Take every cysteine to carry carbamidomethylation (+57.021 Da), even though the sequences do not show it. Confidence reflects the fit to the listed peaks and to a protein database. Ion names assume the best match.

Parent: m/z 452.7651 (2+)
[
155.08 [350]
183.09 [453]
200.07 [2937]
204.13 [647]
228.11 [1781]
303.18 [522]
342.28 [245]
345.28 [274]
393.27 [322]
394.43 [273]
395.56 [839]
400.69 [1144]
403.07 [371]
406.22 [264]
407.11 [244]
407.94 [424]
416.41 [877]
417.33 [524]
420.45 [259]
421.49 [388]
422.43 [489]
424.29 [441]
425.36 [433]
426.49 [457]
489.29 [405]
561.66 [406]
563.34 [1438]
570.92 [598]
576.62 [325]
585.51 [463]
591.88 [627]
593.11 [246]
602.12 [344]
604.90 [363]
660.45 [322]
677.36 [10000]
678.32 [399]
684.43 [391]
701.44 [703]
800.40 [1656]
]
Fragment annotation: {"a2": 200.07, "y2": 204.13, "b2": 228.11, "y3": 303.18, "b3": 342.28, "y7^2": 395.56, "y4": 416.41, "b4": 489.29, "y5": 563.34, "y6-17": 660.45, "y6": 677.36, "y6 M+1": 678.32, "b6-17": 684.43, "b6": 701.44}
Shortlist:
#1 NLNFLVGK: confident, 99%
PTMs: none
Formula: C42H69N11O11
Precursor mass error: -2.4 ppm
Bonds covered: 6 of 7
Observed mass: 903.516 Da
Residues whose order the peaks leave open: G7-K8

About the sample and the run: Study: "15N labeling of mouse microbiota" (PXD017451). The study follows the in vivo turnover of gut microbiota proteins in mice by feeding a 15N-labelled diet and collecting stool over 10 time points. Heavy-labelled samples were mixed 1:1 with an unlabelled day 0 reference and analysed by metaproteomics with protein stable isotope probing. Experimental condition: organism: Mus musculus gut microbiota; material: stool; treatment: 15N-labelled diet; mixture: labelled sample plus unlabelled day 0 reference. The proteins were cleaved with trypsin. Peptides were fragmented with CID and the spectra were recorded on LTQ Orbitrap Elite. Fragment tolerance: 0.5 m/z.